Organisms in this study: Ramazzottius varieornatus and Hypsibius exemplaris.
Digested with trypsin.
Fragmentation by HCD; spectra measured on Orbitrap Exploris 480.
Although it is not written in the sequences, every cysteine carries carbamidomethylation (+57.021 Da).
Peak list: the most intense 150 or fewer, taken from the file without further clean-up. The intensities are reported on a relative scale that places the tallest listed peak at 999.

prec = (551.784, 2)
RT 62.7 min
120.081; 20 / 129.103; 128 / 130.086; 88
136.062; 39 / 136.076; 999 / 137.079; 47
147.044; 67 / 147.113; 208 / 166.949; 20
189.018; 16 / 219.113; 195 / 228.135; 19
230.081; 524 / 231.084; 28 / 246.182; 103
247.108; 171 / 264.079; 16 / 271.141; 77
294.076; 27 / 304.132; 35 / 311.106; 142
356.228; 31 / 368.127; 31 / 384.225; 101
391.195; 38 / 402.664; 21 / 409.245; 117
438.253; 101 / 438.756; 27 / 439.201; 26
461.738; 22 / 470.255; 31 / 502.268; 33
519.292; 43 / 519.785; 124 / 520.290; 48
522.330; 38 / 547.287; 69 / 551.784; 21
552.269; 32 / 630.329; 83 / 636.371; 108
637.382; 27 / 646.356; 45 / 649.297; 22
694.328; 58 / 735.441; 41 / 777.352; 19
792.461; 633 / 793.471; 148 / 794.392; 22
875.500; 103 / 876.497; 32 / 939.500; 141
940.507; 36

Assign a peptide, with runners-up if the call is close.
YM(+15.99)GVNLYVK 99%

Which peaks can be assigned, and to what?
y1-H2O = 129.103 | y1-NH3 = 130.086 | imm(Y) = 136.076 | imm(Y) iso1 = 137.079 | y1 = 147.113 | internal-NL = 228.135 | y2 = 246.182 | b2-CH4SO = 247.108 | internal-GVN = 271.141 | b3-CH4SO = 304.132 | b2 = 311.106 | b3 = 368.127 | internal-GVNL = 384.225 | internal-NLY = 391.195 | y3 = 409.245 | y8-CH4SO++ = 438.253 | y8-CH4SO++ iso1 = 438.756 | y8-NH3++ = 461.738 | y8++ = 470.255 | parent-CH4SO++ = 519.785 | parent-CH4SO++ iso1 = 520.290 | y4 = 522.330 | parent++ = 551.784 | b6-CH4SO = 630.329 | y5 = 636.371 | b6 = 694.328 | y6 = 735.441 | y7 = 792.461 | y7 iso1 = 793.471 | y8-CH4SO = 875.500 | y8-CH4SO iso1 = 876.497 | y8 = 939.500 | y8 iso1 = 940.507